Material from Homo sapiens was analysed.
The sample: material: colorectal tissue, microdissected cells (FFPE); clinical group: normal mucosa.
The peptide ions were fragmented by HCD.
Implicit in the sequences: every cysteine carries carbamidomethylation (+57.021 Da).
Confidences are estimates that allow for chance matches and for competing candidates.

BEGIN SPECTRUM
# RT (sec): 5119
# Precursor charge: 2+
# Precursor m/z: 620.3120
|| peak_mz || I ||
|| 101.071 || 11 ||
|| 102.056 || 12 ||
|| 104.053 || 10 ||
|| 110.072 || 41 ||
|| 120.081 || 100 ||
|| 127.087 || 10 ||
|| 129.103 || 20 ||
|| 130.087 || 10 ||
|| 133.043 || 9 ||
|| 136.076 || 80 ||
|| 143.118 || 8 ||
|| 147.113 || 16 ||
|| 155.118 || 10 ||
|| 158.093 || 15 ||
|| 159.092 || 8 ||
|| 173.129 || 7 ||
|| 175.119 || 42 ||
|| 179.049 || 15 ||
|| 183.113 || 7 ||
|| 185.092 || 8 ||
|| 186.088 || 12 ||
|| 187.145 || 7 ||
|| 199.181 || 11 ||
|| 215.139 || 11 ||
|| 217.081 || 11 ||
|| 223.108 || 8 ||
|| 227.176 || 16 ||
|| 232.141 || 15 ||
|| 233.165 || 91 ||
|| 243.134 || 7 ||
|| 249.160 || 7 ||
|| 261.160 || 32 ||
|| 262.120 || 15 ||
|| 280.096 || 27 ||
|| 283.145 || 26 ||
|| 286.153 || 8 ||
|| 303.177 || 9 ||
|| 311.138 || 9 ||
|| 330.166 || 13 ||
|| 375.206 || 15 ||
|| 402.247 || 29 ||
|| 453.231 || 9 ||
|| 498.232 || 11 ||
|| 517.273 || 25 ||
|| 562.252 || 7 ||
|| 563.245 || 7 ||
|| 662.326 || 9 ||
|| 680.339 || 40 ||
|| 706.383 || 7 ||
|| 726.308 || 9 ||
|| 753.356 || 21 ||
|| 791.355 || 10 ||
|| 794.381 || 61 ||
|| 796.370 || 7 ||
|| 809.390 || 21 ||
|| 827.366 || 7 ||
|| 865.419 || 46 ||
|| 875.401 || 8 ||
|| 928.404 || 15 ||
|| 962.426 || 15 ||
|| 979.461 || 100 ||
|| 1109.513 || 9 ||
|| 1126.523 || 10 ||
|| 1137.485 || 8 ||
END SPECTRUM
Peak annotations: Imm-Q 101.071 | Imm-F 120.081 | Imm-Y 136.076 | y1-NH3+ 158.093 | y1+ 175.119 | internal NA 186.088 | a2+ 233.165 | b2+ 261.160 | internal FN 262.120 | y2-NH3+ 286.153 | y2+ 303.177 | b3+ 375.206 | y3+ 402.247 | y4+ 517.273 | y5-H2O+ 662.326 | y5+ 680.339 | y6+ 794.381 | y7+ 865.419 | y8+ 979.461 | y9-NH3+ 1109.513 | y9+ 1126.523
Match: LFNANYDVQR (prob. 99%)
Modifications: none
Calculated monoisotopic mass: 1238.6044 Da
Precursor mass error: +4.1 ppm
Protein match: LRP chaperone MESD (MESD, Q14696)
Species: Homo sapiens
Precursor neutral mass: 1238.609 Da
Order taken from the database: none